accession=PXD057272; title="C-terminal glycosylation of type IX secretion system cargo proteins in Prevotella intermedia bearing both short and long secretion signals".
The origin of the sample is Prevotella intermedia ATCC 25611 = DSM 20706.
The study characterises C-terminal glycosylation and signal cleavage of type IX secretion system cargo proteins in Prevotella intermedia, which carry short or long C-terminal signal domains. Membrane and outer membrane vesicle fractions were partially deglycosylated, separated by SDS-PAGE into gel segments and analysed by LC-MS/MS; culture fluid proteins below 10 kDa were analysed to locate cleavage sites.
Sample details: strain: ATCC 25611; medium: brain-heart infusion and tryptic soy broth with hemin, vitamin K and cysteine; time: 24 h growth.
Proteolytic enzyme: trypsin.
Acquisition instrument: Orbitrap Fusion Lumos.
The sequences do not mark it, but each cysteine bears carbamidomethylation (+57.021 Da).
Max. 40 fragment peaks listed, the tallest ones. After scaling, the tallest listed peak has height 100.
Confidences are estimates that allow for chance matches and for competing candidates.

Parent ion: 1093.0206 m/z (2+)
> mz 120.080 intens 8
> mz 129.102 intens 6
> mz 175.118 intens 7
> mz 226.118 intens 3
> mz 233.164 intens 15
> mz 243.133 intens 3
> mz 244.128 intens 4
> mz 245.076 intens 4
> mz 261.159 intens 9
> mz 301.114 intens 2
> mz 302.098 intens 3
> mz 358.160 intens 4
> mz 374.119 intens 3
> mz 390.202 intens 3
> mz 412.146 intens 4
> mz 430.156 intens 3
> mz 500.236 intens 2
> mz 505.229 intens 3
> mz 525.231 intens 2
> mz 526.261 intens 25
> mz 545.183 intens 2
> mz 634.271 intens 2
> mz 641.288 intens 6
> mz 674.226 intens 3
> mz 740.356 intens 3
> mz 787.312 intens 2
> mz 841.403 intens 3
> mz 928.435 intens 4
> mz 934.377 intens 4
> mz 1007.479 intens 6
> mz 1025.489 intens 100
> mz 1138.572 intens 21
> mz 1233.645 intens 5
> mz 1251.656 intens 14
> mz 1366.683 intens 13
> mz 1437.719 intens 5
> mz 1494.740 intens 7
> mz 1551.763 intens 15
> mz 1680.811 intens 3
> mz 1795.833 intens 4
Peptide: FLEDEGGADLLPSTVDSYTR (0.99)
Modified residues: none | Formula: C95H145N23O36 | Cleavages seen: 16 of 19 | Order taken from the database: F1-L2, S17-T19
Annotated peaks:
| m/z | ion |
|---|---|
| 120.080 | imm F |
| 175.118 | y1+ |
| 233.164 | a2+ |
| 243.133 | int LE |
| 245.076 | int ED |
| 261.159 | b2+ |
| 301.114 | int GGAD |
| 302.098 | int DEG |
| 358.160 | int LED |
| 374.119 | int EDE |
| 390.202 | b3+ |
| 500.236 | int PSTVD |
| 505.229 | b4+ |
| 526.261 | y4+ |
| 634.271 | b5+ |
| 641.288 | y5+ |
| 740.356 | y6+ |
| 841.403 | y7+ |
| 928.435 | y8+ |
| 934.377 | b9+ |
| 1007.479 | y9-H2O+ |
| 1025.489 | y9+ |
| 1138.572 | y10+ |
| 1233.645 | y11-H2O+ |
| 1251.656 | y11+ |
| 1366.683 | y12+ |
| 1437.719 | y13+ |
| 1494.740 | y14+ |
| 1551.763 | y15+ |
| 1680.811 | y16+ |
| 1795.833 | y17+ |